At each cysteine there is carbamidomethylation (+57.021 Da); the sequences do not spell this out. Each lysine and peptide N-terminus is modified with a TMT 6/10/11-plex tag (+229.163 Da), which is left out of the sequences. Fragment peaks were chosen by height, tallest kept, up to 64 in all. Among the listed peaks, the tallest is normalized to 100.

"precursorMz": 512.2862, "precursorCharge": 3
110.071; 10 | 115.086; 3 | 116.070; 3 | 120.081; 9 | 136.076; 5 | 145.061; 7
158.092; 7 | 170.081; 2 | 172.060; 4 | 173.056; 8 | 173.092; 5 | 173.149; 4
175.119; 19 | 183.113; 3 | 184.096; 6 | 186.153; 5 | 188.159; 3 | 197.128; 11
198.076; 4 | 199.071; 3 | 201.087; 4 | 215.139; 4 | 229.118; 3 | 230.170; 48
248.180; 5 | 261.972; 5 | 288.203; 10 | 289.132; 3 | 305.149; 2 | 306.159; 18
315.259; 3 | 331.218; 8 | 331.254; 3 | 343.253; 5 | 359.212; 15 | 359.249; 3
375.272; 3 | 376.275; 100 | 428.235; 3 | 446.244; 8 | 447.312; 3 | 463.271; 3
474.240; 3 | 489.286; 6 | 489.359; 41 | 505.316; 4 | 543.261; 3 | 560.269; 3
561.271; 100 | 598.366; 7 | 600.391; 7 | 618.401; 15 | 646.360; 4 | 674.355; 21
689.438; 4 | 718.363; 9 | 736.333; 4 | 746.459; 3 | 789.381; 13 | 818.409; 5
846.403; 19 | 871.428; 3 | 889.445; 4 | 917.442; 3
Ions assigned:
internal-N(deam)G-CO: 145.061
internal-N(deam)G: 173.056
internal-AQ(deam)-CO: 173.092
internal-AQ(deam): 201.087
internal-DL: 229.118
cleaved tag: 230.170
a1: 331.218
b1: 359.212
y1-NH3: 359.249
y1: 376.275
b2-H2O: 428.235
b2: 446.244
y2: 489.359
b3-H2O: 543.261
b3: 561.271
y3-H2O: 600.391
y3: 618.401
a4: 646.360
b4: 674.355
y4: 689.438
y5: 746.459
b5: 789.381
a6: 818.409
b6: 846.403
a7: 889.445
b7: 917.442
Candidate: ESDLN(deam)GAQ(deam)IK - almost certain, 99%
Modifications: deamidation on N5 and deamidation on Q8
Calculated monoisotopic mass: 1533.8292 Da
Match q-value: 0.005
Source protein: Lamin-B1 (LMNB1, P20700)
Protein positions: 125-134
Organism: Homo sapiens
Precursor neutral mass: 1533.837 Da

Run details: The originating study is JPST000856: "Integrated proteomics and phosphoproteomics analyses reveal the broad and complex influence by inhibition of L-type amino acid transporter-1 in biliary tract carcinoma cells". Source organism: Homo sapiens. Conditions of this sample: strain: HuCCT1; material: biliary tract cancer cells; extract: whole proteome. Proteins were cut into peptides with trypsin. What were the spectra measured on? Q Exactive.